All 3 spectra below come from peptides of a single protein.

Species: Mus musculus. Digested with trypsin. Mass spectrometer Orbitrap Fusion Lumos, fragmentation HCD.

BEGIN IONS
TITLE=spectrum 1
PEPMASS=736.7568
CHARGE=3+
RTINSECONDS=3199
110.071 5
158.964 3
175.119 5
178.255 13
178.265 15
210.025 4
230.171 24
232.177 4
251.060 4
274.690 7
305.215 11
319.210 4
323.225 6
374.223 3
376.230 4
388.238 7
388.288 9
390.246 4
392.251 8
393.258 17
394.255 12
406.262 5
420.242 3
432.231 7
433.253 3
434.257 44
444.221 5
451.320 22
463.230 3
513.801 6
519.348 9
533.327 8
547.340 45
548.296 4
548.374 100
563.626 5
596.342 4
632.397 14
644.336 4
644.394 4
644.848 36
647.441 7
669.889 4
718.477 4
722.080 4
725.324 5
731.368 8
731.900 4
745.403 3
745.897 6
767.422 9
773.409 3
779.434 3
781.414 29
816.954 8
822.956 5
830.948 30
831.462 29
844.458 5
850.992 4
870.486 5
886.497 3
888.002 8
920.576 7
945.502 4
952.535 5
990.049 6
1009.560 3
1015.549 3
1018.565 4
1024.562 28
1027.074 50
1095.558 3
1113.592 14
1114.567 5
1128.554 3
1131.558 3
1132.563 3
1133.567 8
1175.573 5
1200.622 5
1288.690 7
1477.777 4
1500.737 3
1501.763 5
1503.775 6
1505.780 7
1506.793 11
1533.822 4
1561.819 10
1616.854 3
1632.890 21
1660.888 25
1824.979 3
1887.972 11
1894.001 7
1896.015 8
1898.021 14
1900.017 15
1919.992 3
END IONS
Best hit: [TMTpro]-EIPPERFN[Deamidated]TTAVPK[TMTpro] (prob. 0.98)
Peak identities: 274.690 -> y2^2+ | 305.215 -> tag ion | 406.262 -> a1 | 434.257 -> b1 | 451.320 -> y1 | 513.801 -> b6^2+ | 519.348 -> a2 | 547.340 -> b2 | 548.374 -> y2 | 644.394 -> b3 | 644.848 -> b8^2+ | 647.441 -> y3 | 669.889 -> y9^2+ | 718.477 -> y4 | 745.897 -> b10^2+ | 781.414 -> b11^2+ | 822.956 -> y12-NH3^2+ | 830.948 -> b12^2+ | 831.462 -> y12^2+ | 870.486 -> b5 | 888.002 -> y13^2+ | 920.576 -> y6 | 1009.560 -> b6-NH3 | 1288.690 -> b8 | 1533.822 -> a11 | 1561.819 -> b11 | 1632.890 -> a12 | 1660.888 -> b12

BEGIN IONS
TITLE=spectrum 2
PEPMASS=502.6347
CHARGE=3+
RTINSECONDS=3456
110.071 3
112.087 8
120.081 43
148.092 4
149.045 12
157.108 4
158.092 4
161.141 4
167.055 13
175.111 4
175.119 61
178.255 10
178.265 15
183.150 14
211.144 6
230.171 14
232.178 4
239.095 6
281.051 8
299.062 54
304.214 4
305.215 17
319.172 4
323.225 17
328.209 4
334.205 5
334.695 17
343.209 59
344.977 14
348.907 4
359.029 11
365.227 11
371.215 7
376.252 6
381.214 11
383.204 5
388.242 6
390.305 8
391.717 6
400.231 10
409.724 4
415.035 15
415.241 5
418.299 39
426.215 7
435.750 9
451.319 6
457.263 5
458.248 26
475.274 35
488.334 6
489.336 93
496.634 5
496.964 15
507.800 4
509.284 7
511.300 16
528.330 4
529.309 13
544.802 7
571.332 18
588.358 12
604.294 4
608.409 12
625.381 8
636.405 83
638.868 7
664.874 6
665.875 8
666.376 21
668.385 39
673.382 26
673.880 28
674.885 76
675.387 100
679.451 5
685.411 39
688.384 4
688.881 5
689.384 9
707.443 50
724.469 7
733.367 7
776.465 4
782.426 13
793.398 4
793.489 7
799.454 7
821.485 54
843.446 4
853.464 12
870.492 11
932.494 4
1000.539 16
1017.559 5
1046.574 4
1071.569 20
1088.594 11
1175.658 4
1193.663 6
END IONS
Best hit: [TMTpro]-LAFANPLSGRR (prob. 0.99)
Peak identities: 112.087 -> immonium R-NH3 | 120.081 -> immonium F | 157.108 -> y1-H2O | 158.092 -> y1-NH3 | 175.119 -> y1 | 183.150 -> internal-PL-CO | 211.144 -> internal-PL | 305.215 -> tag ion | 334.205 -> y6-H2O^2+ | 334.695 -> y6-NH3^2+ | 343.209 -> y6^2+ | 371.215 -> y3-NH3 | 388.242 -> y3 | 390.305 -> a1 | 391.717 -> y7-NH3^2+ | 400.231 -> y7^2+ | 418.299 -> b1 | 435.750 -> y8^2+ | 457.263 -> y4-H2O | 458.248 -> y4-NH3 | 475.274 -> y4 | 489.336 -> b2 | 496.634 -> parent-H2O^3+ | 496.964 -> parent-NH3^3+ | 509.284 -> y9^2+ | 511.300 -> internal-PLSGR | 544.802 -> y10^2+ | 571.332 -> y5-NH3 | 588.358 -> y5 | 608.409 -> a3 | 636.405 -> b3 | 668.385 -> y6-NH3 | 679.451 -> a4 | 685.411 -> y6 | 707.443 -> b4 | 782.426 -> y7-NH3 | 793.489 -> a5 | 799.454 -> y7 | 821.485 -> b5 | 853.464 -> y8-NH3 | 870.492 -> y8 | 1000.539 -> y9-NH3 | 1017.559 -> y9 | 1071.569 -> y10-NH3 | 1088.594 -> y10

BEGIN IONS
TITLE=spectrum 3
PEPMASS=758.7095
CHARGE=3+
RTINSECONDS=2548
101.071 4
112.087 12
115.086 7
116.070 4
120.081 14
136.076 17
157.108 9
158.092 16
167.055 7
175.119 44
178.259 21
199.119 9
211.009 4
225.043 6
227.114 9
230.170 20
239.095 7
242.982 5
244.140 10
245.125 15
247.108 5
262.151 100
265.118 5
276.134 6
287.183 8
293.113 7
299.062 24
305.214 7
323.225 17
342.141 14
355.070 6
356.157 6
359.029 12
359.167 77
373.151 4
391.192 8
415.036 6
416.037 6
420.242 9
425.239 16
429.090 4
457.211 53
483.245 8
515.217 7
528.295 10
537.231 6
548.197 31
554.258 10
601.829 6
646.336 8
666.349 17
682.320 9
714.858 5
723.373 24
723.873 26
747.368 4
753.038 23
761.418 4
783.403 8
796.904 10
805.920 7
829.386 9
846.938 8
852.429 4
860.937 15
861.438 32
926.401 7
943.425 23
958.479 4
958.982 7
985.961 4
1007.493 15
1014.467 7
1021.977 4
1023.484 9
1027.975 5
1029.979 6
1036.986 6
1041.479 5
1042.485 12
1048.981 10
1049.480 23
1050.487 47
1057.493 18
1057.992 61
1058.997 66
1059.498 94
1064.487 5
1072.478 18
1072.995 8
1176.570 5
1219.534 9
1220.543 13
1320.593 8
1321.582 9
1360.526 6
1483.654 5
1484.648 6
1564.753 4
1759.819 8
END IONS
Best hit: RSDK[TMTpro]YTFENFQYESR (prob. 0.99)
Peak identities: 101.071 -> immonium Q | 112.087 -> immonium R-NH3 | 120.081 -> immonium F | 136.076 -> immonium Y | 157.108 -> y1-H2O | 158.092 -> y1-NH3 | 175.119 -> y1 | 227.114 -> b2-NH3 | 244.140 -> b2 | 245.125 -> y2-NH3 | 247.108 -> internal-YT-H2O | 262.151 -> y2 | 265.118 -> internal-YT | 276.134 -> internal-FQ | 293.113 -> internal-YE | 305.214 -> tag ion | 342.141 -> b3-NH3 | 359.167 -> b3 | 391.192 -> y3 | 528.295 -> b6^2+ | 537.231 -> y4-NH3 | 554.258 -> y4 | 601.829 -> b7^2+ | 666.349 -> b8^2+ | 682.320 -> y5 | 714.858 -> b9-NH3^2+ | 723.373 -> b9^2+ | 723.873 -> b9^2+ iso1 | 753.038 -> parent-NH3^3+ | 796.904 -> b10^2+ | 829.386 -> y6 | 852.429 -> b11-NH3^2+ | 860.937 -> b11^2+ | 926.401 -> y7-NH3 | 943.425 -> y7 | 958.479 -> y12^2+ | 958.982 -> y12^2+ iso1 | 1059.498 -> y14^2+ | 1072.478 -> y8 | 1219.534 -> y9 | 1220.543 -> y9 iso1 | 1320.593 -> y10 | 1483.654 -> y11 | 1484.648 -> y11 iso1

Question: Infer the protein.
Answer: Myozenin-2 (Myoz2, Q9JJW5).

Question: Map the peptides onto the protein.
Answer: RSDKYTFENFQYESR (64-78), EIPPERFNTTAVPK (133-146), LAFANPLSGRR (220-230).

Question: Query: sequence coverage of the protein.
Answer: The protein has 264 residues and they cover 40 of them (15%).